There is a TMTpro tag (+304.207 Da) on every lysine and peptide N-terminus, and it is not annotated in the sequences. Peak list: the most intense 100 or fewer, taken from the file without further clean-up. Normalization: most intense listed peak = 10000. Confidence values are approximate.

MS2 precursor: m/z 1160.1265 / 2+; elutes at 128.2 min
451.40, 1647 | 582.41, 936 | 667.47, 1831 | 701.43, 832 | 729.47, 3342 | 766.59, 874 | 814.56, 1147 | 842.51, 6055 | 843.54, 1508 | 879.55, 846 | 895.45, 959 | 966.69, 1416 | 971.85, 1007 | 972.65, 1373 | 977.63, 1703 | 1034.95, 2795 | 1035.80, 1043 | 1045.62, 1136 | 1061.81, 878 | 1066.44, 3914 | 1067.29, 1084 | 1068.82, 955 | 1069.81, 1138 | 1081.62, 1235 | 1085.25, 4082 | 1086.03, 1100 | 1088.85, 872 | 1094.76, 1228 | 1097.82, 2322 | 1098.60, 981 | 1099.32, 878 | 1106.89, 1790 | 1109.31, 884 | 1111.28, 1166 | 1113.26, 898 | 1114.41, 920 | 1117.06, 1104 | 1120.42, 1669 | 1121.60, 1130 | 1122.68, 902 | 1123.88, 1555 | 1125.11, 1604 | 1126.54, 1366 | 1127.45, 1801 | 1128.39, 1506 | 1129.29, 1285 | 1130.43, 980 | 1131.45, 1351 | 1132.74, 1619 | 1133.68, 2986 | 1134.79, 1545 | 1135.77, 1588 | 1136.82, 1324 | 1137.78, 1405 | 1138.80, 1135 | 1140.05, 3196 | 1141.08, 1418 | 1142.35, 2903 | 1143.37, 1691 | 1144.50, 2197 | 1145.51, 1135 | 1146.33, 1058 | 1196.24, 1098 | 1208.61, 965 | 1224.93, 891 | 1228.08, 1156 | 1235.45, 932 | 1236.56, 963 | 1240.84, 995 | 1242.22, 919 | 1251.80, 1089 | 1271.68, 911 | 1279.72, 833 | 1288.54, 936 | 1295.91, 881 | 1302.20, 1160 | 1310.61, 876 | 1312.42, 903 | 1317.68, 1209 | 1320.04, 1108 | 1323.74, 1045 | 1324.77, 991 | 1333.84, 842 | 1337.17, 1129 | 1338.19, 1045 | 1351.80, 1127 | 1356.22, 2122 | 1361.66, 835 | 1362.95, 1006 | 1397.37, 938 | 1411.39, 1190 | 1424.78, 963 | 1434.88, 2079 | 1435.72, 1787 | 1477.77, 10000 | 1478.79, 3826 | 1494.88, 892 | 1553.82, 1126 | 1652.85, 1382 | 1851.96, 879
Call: YNFIPEVWAEVSEK
ID confidence: high
Lower-ranked matches: none close
Modified residues: only the fixed ones
Formula: C97[13C]14H165N19[15N]4O30
Share of listed intensity explained: 26%
Backbone bonds with an ion: 9 of 13
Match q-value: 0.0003
Protein: Serine/threonine-protein kinase Chk2 (CHEK2, O96017)
Protein positions: 445-458
Species: Homo sapiens
What each peak is:
451.40	y1
582.41	b2
667.47	y3
701.43	a3
729.47	b3
766.59	y4
814.56	a4
842.51	b4
843.54	b4 isotope
895.45	y5
966.69	y6
1251.80	y8
1424.78	b9
1477.77	y10
1478.79	y10 isotope
1553.82	b10
1652.85	b11
1851.96	y13 or b13-NH3

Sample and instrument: Sample species: Homo sapiens. Recorded for this sample: strain: HEK293T; material: cultured cells; extract: AHA-labelled newly synthesized proteins, streptavidin enrichment. Enzymatic digestion was performed using trypsin. Measured on Orbitrap Fusion Lumos (CID). Expect fragment mass errors of up to 0.5 m/z.